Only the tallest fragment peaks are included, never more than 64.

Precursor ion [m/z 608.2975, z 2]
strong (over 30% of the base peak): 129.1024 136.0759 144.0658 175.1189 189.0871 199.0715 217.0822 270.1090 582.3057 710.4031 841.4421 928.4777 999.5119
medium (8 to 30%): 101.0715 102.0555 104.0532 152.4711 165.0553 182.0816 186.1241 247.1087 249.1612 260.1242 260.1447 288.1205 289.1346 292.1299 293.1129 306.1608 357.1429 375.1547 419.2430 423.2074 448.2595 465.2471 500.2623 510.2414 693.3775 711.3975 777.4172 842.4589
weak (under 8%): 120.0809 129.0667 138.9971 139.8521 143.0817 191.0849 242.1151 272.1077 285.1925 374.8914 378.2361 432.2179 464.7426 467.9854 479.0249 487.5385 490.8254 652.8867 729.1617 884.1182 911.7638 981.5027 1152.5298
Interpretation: DTASMKYIMR [almost certain, 99%]
Elemental formula: C51H86N14O16S2
Calculated mass: 1214.5788 Da
Share of listed intensity explained: 65%
Bonds covered: 8 of 9
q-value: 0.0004
Taxon: Homo sapiens
Fragment annotation: 175.12: y1+, 306.16: y2+, 419.24: y3+, 582.31: y4+, 710.40: y5+, 841.44: y6+, 928.48: y7+, 464.74: y7++, 999.51: y8+, 500.26: y8++, 217.08: b2+, 288.12: b3+, 375.15: b4+, 289.13: y2-NH3+, 693.38: y5-NH3+, 981.50: y8-H2O+, 199.07: b2-H2O+, 270.11: b3-H2O+, 357.14: b4-H2O+, 189.09: a2+, 260.12: a3+, 260.14: int. MK, 423.21: int. MKY, 510.24: int. SMKY, 104.05: imm. M, 136.08: imm. Y

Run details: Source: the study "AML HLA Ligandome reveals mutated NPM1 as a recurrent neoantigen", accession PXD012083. Source species: Homo sapiens. Experimental condition: material: peripheral blood mononuclear cells; clinical group: acute myeloid leukemia; extract: HLA-bound peptides (immunoprecipitation). The analysis was done without digesting the sample with a protease. Dissociation method: HCD.